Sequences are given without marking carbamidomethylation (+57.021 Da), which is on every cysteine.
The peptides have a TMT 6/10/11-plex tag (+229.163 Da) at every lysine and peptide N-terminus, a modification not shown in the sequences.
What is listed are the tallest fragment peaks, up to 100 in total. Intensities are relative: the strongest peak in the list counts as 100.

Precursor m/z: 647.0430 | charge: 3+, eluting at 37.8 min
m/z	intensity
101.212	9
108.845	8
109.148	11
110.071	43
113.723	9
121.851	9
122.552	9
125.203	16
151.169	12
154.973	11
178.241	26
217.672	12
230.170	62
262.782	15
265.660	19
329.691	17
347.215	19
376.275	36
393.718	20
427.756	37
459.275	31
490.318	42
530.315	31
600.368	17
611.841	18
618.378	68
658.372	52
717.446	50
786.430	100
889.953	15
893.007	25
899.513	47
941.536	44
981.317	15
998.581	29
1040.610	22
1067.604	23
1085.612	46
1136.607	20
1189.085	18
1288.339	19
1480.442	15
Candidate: QTAQQIVSHVQNK - 99%
Modifications: only the fixed ones | Elemental formula: C78[13C]8H145N23[15N]2O25 | Calculated monoisotopic mass: 1938.1053 Da | Precursor error: +1.0 ppm | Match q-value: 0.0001 | Organism: Felis catus | Neutral mass: 1938.107 Da
Fragment matches:
110.071 → imm(H)
230.170 → intact tag
376.275 → y_1
427.756 → y_5++
459.275 → b_2
490.318 → y_2
530.315 → b_3
600.368 → y_3-H2O
611.841 → b_9++
618.378 → y_3
658.372 → b_4
717.446 → y_4
786.430 → b_5
899.513 → b_6
941.536 → y_6
998.581 → b_7
1040.610 → y_7
1067.604 → b_8-H2O
1085.612 → b_8

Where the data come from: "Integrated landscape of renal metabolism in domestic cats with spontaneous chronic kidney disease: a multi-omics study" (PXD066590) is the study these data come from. The sample was taken from Felis catus. Experimental condition: material: kidney medulla. The digest was prepared with trypsin. The measurements were made on Orbitrap Fusion Lumos.